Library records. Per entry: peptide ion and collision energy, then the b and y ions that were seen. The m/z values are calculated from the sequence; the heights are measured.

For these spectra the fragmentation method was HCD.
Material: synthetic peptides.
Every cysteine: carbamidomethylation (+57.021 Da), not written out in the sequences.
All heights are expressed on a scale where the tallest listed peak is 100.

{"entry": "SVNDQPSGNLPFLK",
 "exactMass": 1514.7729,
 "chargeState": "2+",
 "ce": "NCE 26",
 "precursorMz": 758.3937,
 "mz": [147.113,187.108,260.197,301.151,407.265,416.178,486.779,504.318,544.236,550.809,617.402,665.344,731.445,788.466,875.499,972.551,1012.469,1100.610,1215.637,1329.680],
 "intensity": [4,10,2,7,1,11,2,23,10,1,3,4,1,4,6,100,4,4,6,3],
 "assignment": ["y1","b2","y2","b3","y3","b4","y9++","y4","b5","y10++","y5","y12++","y6","y7","y8","y9","b10","y10","y11","y12"]}

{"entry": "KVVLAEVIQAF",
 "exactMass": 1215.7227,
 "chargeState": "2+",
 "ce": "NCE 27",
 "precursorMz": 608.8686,
 "mz": [166.086,228.171,237.123,320.705,327.239,365.182,370.239,426.781,440.323,478.266,490.811,511.360,526.329,577.334,640.403,706.377,739.471,777.414,852.555,890.498,980.614,1051.651],
 "intensity": [76,2,67,2,9,17,11,21,13,8,17,21,20,2,30,3,100,2,84,3,75,29],
 "assignment": ["y1","b2","y2","b6++","b3","y3","b7++","b8++","b4","y4","b9++","b5","b10++","y5","b6","y6","b7","y7","b8","y8","b9","b10"]}

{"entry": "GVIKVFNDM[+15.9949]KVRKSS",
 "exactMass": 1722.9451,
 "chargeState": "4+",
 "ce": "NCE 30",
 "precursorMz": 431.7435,
 "mz": [106.050,157.097,193.082,284.497,321.177,352.724,398.276,426.242,477.278,483.755,485.598,497.345,523.292,540.777,576.346,614.311,624.344,644.413,663.845,704.441,727.893,851.477,966.504,1080.547],
 "intensity": [2,16,2,3,2,2,1,21,7,9,36,5,38,20,8,40,1,1,100,4,31,1,2,2],
 "assignment": ["y1","b2","y2","y7+++","y3","y6++","b4","y7++","y4","y8++","y12+++","b5","y13+++","y9++","y5","y10++","b11++","b6","y11++","y6","y12++","y7","y8","y9"]}

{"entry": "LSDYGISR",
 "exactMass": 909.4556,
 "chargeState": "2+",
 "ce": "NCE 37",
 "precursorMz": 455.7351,
 "mz": [175.119,201.123,262.151,316.150,375.235,432.257,536.235,595.320,710.347,797.379],
 "intensity": [19,13,10,4,6,45,2,100,46,61],
 "assignment": ["y1","b2","y2","b3","y3","y4","b5","y5","y6","y7"]}

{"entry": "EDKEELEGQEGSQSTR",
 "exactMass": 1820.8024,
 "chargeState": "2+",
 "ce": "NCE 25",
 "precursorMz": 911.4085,
 "mz": [175.119,276.167,363.199,373.172,491.257,502.214,578.289,631.257,635.311,744.341,764.353,789.374,846.887,873.384,892.412,930.405,949.433,1058.464,1078.476,1187.506,1191.560,1244.528,1320.603,1331.560,1449.645,1459.618,1546.650,1647.698],
 "intensity": [5,3,14,8,6,21,8,23,36,26,31,78,21,35,14,7,100,13,67,17,39,3,32,4,20,6,2,2],
 "assignment": ["y1","y2","y3","b3","y4","b4","y5","b5","y6","b6","y7","y14++","y15++","b7","y8","b8","y9","b9","y10","b10","y11","b11","y12","b12","y13","b13","b14","b15"]}

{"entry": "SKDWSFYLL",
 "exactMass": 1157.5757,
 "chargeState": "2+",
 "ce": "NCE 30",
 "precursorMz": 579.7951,
 "mz": [132.102,216.134,245.186,331.161,408.249,457.706,517.241,604.273,751.341,914.404,1027.488],
 "intensity": [97,19,82,14,4,15,15,6,58,100,37],
 "assignment": ["y1","b2","y2","b3","y3","b7++","b4","b5","b6","b7","b8"]}

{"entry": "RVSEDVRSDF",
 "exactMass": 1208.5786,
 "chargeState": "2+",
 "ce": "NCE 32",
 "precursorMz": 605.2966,
 "mz": [166.086,421.728,472.251,522.757,587.278,623.315,686.347,954.416,1053.485],
 "intensity": [5,10,5,55,100,80,10,5,10],
 "assignment": ["y1","b7++","b4","b9++","b5","y5","b6","y8","y9"]}

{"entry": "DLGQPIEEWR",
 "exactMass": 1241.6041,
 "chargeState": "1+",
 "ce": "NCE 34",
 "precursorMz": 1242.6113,
 "mz": [175.119,229.118,286.140,361.198,414.198,490.241,511.251,619.283,624.335,829.420,1127.584],
 "intensity": [71,14,6,100,21,32,10,8,5,10,18],
 "assignment": ["y1","b2","b3","y2","b4","y3","b5","y4","b6","y6","y9"]}

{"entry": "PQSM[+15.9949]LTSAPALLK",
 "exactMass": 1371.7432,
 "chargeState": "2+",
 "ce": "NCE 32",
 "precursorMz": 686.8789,
 "mz": [147.113,226.119,260.197,313.151,373.281,444.318,460.186,541.371,573.270,612.408,638.352,674.318,699.440,761.350,800.488,832.387,913.572,1000.477,1060.607,1113.561,1147.639,1226.645,1275.698],
 "intensity": [31,100,38,25,12,4,16,56,12,15,3,7,27,3,42,18,22,14,8,6,43,2,3],
 "assignment": ["y1","b2","y2","b3","y3","y4","b4","y5","b5","y6","y12++","b6","y7","b7","y8","b8","y9","b10","y10","b11","y11","b12","y12"]}

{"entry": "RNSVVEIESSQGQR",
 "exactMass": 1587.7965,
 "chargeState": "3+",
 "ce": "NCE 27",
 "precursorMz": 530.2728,
 "mz": [175.119,244.632,278.664,288.148,303.178,331.664,343.185,358.183,360.199,399.727,452.728,457.252,464.248,488.258,556.320,575.290,643.820,662.322,685.363,791.364,798.447,904.448,927.489,1014.521,1033.491,1101.553],
 "intensity": [7,2,5,4,4,5,15,1,24,14,5,21,8,17,28,24,1,72,100,44,32,10,11,3,4,1],
 "assignment": ["y1","y4++","b5++","y5++","y2","y6++","b6++","b3","y3","b7++","y8++","b4","b8++","y4","b5","y5","b12++","y6","b6","y7","b7","y8","b8","b9","y9","b10"]}